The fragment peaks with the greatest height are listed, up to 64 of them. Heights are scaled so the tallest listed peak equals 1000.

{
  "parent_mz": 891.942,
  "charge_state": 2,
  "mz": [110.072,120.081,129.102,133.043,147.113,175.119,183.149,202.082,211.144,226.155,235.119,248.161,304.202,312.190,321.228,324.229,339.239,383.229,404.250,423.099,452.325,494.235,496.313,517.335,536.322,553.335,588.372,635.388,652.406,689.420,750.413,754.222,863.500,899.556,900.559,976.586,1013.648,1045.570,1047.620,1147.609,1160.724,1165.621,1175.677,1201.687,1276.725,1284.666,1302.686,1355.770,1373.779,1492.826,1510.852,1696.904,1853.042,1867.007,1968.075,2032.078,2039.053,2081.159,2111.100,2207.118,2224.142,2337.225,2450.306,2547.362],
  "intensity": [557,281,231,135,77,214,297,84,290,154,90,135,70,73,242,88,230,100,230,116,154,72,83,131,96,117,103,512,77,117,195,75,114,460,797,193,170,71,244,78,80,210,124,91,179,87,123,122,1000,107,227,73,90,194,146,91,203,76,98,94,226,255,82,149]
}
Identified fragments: 147.113: y1 +K; 248.161: y2 +T; 404.250: y4 +GV; 517.335: y5 +L; 588.372: y6 +A; 689.420: y7 +T; 899.556: y9 +PL; 202.082: b2 +NS; 129.102: y1-H2O; 754.222: b6-NH3; 120.081: imm F; 133.043: imm C(cam)
Possible identities:
1. NSC[Carbamidomethyl]DM[Oxidation]FIPLTALGVTK, probability 90%
Elemental formula: C77H127N19O25S2 | Explained intensity: 18% | Cleavages seen: 8 of 15 | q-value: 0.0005 | Order taken from the database: N1-S2, C3-I7, P8-L9, G13-V14

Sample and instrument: The study's record names Spodoptera frugiperda and Trichoplusia ni. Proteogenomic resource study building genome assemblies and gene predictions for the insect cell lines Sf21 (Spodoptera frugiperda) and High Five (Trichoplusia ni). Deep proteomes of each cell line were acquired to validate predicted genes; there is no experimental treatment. Recorded for this sample: strain: Sf21; material: cells; extract: tryptic peptides, high pH reversed-phase prefractionated; method: MaxQuant Andromeda peak list, HCD FTMS. Proteins were digested with trypsin. Peaks come from MaxQuant's processed lists, in which most multiply charged fragments are given as 1+.